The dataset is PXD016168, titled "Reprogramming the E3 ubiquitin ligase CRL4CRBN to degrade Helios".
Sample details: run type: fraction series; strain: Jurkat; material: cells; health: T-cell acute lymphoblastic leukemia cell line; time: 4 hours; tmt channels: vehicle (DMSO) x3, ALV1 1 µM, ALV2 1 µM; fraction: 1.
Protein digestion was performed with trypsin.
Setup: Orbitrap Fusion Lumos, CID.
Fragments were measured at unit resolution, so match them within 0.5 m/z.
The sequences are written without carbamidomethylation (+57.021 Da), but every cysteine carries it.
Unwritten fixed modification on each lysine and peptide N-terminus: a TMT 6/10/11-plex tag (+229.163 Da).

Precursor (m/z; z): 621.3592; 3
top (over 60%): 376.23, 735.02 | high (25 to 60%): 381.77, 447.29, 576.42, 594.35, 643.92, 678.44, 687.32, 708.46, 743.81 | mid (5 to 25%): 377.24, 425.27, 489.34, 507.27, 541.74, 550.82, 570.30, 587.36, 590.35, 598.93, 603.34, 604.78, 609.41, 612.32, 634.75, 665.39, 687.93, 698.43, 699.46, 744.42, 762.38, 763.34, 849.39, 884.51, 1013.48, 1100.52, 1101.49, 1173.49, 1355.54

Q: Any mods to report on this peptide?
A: No reportable modification.

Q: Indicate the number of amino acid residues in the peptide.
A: 12 amino acid residues.

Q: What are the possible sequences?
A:
#1 NILQWESPAFAK 0.99

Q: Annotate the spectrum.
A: 376.23 [y1], 447.29 [y2], 594.35 [y3], 665.39 [y4], 762.38 [y5], 381.77 [y5^2+], 849.39 [y6], 425.27 [y6^2+], 570.30 [b3], 698.43 [b4], 884.51 [b5], 1013.48 [b6], 507.27 [b6^2+], 1100.52 [b7], 550.82 [b7^2+], 634.75 [b9^2+], 708.46 [b10^2+], 743.81 [b11^2+], 576.42 [y3-18], 541.74 [b7-18^2+], 590.35 [b8-18^2+], 735.02 [b11-18^2+], 377.24 [y1 iso1], 699.46 [b4 iso1], 763.34 [y5 iso1], 1101.49 [b7 iso1]

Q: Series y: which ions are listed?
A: y1, y2, y3, y4, y5 and y6.

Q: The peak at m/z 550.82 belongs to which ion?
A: You are looking at b7^2+ at m/z 550.82, which corresponds to the first 7 residues (NILQWES), charge 2+.

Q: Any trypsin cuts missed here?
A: None.

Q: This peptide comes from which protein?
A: Interleukin-10 receptor subunit beta (IL10RB, Q08334), residues 36 to 47.